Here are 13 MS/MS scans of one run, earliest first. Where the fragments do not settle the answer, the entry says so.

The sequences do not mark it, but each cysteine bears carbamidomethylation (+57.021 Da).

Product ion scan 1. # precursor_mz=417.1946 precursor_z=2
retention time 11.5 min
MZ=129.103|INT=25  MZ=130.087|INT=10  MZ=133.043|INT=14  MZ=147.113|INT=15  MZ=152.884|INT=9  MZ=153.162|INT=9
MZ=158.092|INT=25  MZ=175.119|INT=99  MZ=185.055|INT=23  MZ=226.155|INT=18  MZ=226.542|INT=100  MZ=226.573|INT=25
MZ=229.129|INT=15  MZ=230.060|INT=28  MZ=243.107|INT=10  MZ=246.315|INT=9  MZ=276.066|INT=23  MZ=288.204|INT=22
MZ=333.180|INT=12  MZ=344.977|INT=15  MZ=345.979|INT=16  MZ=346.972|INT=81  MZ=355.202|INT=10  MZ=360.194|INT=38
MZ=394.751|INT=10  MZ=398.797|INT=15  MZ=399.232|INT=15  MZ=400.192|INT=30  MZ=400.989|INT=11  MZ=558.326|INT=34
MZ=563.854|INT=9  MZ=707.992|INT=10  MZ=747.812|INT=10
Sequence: CDPKEGK, medium
Peak assignments: 147.113 y1, 333.180 y3, 558.326 y5, 276.066 b2, 129.103 y1-H2O, 130.087 y1-NH3, 133.043 a1

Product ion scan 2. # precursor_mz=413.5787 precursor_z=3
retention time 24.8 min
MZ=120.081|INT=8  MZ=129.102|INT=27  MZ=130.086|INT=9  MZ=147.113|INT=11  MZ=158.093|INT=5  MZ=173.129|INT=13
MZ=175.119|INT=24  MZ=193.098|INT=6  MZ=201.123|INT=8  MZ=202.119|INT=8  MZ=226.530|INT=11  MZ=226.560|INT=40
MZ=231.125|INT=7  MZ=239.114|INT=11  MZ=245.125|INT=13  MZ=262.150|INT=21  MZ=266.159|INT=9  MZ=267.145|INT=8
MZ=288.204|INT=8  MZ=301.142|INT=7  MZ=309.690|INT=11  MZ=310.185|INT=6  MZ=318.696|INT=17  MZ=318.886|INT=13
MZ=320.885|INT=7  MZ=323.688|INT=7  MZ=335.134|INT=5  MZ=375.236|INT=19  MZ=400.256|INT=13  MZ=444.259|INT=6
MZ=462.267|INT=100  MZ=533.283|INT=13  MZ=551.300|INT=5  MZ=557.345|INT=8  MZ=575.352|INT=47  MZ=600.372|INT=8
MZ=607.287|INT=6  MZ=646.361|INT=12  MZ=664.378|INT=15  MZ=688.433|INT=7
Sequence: KHTPSILSLSR, high
Mods: none | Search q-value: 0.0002
Peak assignments: 175.119 y1, 262.150 y2, 375.236 y3, 462.267 y4, 575.352 y5, 688.433 y6, 266.159 b2, 551.300 b5, 664.378 b6, 158.093 y1-NH3, 245.125 y2-NH3, 444.259 y4-H2O, 557.345 y5-H2O, 533.283 b5-H2O, 267.145 b5-H2O^2+, 646.361 b6-H2O, 323.688 b6-H2O^2+, 173.129 int SI-CO, 201.123 int SI, 239.114 int HT

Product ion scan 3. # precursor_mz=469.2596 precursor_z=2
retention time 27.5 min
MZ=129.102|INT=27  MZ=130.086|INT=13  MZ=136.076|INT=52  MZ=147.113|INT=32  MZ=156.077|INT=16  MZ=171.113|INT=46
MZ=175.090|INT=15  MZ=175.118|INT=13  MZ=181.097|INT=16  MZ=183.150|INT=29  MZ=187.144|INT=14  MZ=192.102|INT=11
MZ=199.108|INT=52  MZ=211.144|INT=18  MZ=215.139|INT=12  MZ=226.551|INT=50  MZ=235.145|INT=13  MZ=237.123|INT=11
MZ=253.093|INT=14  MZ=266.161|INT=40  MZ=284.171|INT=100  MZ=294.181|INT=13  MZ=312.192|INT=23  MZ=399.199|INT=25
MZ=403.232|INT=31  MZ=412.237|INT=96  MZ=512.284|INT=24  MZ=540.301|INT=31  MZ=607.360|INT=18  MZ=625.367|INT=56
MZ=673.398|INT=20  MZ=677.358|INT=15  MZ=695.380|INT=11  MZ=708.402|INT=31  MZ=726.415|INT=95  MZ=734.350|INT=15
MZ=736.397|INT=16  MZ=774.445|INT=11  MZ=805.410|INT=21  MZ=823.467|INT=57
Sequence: YTNTIIGR, fairly high
Mods: none | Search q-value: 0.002
Peak assignments: 175.118 y1, 673.398 y6, 774.445 y7, 237.123 a2, 136.076 imm. Y
Likely also present: IPTLIDHK [z=2] - 147.113 y1, 211.144 b2, 284.171 y2, 312.192 b3, 399.199 y3, 512.284 y4, 625.367 y5, 726.415 y6, 823.467 y7

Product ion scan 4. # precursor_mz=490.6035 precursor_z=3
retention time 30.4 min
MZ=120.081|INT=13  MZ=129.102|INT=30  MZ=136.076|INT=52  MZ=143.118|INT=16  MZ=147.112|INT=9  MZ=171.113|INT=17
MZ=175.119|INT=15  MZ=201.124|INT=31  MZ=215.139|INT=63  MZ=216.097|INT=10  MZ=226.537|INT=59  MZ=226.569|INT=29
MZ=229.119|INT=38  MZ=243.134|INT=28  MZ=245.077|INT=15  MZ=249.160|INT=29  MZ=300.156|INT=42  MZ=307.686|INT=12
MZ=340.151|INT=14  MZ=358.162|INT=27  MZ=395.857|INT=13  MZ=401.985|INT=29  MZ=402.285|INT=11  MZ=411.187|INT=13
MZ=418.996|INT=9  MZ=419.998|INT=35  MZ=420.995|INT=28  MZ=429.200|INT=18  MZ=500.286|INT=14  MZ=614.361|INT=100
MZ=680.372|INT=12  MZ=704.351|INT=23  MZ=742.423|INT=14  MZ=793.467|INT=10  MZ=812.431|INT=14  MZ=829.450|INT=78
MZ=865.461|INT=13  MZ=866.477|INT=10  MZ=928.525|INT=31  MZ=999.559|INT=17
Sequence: LEDLAVSQPDRVK, high
Mods: none | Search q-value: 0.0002
Peak assignments: 147.112 y1, 402.285 y3, 614.361 y5, 307.686 y5^2+, 742.423 y6, 829.450 y7, 928.525 y8, 999.559 y9, 500.286 y9^2+, 243.134 b2, 358.162 b3, 129.102 y1-H2O, 812.431 y7-NH3, 340.151 b3-H2O, 215.139 a2, 143.118 int AV-CO, 171.113 int AV, 201.124 int DL-CO, 216.097 int SQ, 229.119 int DL, 245.077 int ED, 300.156 int DLA, 429.200 int EDLA

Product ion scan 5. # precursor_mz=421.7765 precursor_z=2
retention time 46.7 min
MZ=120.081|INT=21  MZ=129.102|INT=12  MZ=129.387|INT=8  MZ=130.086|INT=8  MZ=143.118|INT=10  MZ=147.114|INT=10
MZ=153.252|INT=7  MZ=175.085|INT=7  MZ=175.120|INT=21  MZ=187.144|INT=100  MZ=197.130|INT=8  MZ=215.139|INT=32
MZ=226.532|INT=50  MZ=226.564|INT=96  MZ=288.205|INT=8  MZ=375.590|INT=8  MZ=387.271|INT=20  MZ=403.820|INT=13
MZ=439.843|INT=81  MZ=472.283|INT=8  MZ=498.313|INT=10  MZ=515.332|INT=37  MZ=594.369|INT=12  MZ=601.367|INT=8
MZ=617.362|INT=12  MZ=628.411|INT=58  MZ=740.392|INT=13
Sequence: TLIQVIR, high
Mods: none | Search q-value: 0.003
Peak assignments: 175.120 y1, 288.205 y2, 387.271 y3, 515.332 y4, 628.411 y5, 215.139 b2, 197.130 b2-H2O, 187.144 a2

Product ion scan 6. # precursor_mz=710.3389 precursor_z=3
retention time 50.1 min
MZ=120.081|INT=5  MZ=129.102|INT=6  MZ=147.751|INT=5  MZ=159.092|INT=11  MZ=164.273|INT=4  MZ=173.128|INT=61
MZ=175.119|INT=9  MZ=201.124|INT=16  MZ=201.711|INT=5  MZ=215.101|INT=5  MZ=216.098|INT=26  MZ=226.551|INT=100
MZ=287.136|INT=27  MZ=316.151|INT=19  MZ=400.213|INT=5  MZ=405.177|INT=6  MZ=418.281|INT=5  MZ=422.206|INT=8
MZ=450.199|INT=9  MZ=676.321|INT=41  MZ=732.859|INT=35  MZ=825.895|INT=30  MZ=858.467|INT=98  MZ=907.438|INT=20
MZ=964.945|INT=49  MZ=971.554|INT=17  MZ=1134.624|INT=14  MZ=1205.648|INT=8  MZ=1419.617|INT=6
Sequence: TVDYWLGGNTSERYPQSR, fairly high
Mods: none | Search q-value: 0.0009
Peak assignments: 175.119 y1, 676.321 y12^2+, 732.859 y13^2+, 825.895 y14^2+, 907.438 y15^2+, 964.945 y16^2+, 201.124 b2, 316.151 b3, 173.128 a2, 215.101 int VD, 159.092 imm. W
Likely also present: TNAYLPATEVSVR [z=2] - 216.098 b2, 287.136 b3, 450.199 b4, 858.467 y8, 971.554 y9, 1205.648 y11

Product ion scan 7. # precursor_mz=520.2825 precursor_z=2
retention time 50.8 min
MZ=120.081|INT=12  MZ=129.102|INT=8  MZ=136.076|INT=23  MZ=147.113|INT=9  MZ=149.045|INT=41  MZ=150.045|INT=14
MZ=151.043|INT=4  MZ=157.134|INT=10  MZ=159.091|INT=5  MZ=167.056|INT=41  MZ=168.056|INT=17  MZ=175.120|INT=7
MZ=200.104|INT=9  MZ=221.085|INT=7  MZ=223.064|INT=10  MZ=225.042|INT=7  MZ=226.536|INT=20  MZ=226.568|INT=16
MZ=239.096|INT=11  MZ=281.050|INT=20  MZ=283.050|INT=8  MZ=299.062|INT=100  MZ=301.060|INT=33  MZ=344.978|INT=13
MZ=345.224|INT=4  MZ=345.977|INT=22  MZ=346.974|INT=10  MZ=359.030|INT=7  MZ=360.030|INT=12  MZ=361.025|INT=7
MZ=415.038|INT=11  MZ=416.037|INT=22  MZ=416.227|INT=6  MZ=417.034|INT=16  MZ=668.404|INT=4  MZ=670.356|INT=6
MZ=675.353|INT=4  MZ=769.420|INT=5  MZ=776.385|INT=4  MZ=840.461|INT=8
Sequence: AQAVFSAFAK, fairly high
Mods: none | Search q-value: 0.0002
Peak assignments: 147.113 y1, 670.356 y6, 769.420 y7, 840.461 y8, 200.104 b2, 675.353 b7, 129.102 y1-H2O, 120.081 imm. F

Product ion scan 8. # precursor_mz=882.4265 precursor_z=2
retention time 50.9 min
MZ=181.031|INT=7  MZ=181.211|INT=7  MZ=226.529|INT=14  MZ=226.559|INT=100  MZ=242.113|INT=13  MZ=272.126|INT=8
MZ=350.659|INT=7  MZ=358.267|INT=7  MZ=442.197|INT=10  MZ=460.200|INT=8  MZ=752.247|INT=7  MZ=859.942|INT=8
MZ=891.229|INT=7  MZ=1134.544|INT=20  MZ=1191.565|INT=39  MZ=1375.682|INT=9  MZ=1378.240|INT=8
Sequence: TSAEAIGPQGGFDADKTV, low
Peak assignments: 1134.544 y11, 1191.565 y12, 1375.682 y14, 460.200 b5, 242.113 b3-H2O, 442.197 b5-H2O, 272.126 int AEA

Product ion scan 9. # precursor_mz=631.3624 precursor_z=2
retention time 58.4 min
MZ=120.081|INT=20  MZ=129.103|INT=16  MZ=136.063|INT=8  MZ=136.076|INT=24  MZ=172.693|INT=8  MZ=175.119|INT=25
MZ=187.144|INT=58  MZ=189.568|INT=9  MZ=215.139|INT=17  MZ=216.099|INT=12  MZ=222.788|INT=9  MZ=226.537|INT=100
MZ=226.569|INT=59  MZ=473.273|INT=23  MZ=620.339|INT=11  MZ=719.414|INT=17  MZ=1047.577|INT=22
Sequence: TINTLVFPAGTK, fairly high
Mods: none | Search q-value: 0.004
Peak assignments: 473.273 y5, 620.339 y6, 719.414 y7, 1047.577 y10, 215.139 b2, 129.103 y1-H2O, 187.144 a2, 120.081 imm. F

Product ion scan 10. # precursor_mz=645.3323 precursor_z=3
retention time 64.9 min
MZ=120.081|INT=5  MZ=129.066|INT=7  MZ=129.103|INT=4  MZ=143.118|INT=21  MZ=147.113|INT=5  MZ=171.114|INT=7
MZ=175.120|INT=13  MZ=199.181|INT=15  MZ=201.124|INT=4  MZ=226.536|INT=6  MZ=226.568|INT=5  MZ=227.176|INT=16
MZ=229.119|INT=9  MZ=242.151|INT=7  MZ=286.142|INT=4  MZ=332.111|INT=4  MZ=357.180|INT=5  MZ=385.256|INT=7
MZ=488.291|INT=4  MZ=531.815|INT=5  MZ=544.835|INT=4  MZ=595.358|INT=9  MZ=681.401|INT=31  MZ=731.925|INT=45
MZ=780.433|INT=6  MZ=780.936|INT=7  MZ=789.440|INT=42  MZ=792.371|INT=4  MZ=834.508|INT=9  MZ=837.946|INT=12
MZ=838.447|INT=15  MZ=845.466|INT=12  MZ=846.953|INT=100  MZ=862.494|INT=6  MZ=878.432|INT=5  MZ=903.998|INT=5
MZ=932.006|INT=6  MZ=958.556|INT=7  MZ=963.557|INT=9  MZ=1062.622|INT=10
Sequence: LGLRPTVFEEGSEAWSR, low
Peak assignments: 175.120 y1, 792.371 y7, 171.114 b2, 143.118 a2, 120.081 imm. F
Likely also present: AGIDDTATTLIYTGRPLR [z=3] - 129.066 b2, 242.151 b3, 357.180 b4, 385.256 y3, 862.494 y7

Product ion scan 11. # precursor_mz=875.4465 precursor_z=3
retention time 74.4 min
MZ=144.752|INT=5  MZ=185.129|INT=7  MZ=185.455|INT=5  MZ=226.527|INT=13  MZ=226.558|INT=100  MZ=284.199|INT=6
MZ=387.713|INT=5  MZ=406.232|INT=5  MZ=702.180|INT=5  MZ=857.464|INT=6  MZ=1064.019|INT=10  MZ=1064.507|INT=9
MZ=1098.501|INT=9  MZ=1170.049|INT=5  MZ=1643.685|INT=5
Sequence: LAVLTPGFSGADIANVCNEGALHAAR, low
Peak assignments: 1098.501 y10, 1064.019 y21^2+, 185.129 b2, 284.199 b3

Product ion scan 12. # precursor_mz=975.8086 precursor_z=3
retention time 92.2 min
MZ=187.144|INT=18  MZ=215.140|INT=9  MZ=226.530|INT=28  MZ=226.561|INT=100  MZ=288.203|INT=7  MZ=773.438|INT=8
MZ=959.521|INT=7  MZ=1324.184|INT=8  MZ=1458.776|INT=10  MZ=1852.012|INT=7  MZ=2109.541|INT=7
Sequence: TLSFSENGYHM(ox)LAPDSLSSVAIWDLR, low
Peak assignments: 288.203 y2, 773.438 y6, 959.521 y8, 1458.776 y13, 215.140 b2, 187.144 a2

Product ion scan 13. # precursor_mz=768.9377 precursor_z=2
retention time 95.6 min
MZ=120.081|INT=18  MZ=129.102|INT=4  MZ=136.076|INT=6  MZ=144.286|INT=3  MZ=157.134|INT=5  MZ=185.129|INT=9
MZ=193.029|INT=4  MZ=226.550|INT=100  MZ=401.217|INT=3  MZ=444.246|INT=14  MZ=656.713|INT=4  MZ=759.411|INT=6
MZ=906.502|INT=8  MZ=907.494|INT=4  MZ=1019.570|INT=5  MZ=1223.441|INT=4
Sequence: LAFSVIFTITPEAK, fairly high
Mods: none | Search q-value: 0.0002
Peak assignments: 444.246 y4, 759.411 y7, 906.502 y8, 1019.570 y9, 185.129 b2, 129.102 y1-H2O, 401.217 b4-H2O, 157.134 a2, 120.081 imm. F

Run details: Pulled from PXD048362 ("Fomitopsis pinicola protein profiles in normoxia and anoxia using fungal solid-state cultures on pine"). Material from Fomitopsis pinicola was analysed. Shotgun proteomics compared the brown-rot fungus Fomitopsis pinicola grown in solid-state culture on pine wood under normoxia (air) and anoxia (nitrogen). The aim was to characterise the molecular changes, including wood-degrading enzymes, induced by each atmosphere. Digest: trypsin. Spectrometer: Orbitrap Exploris 480.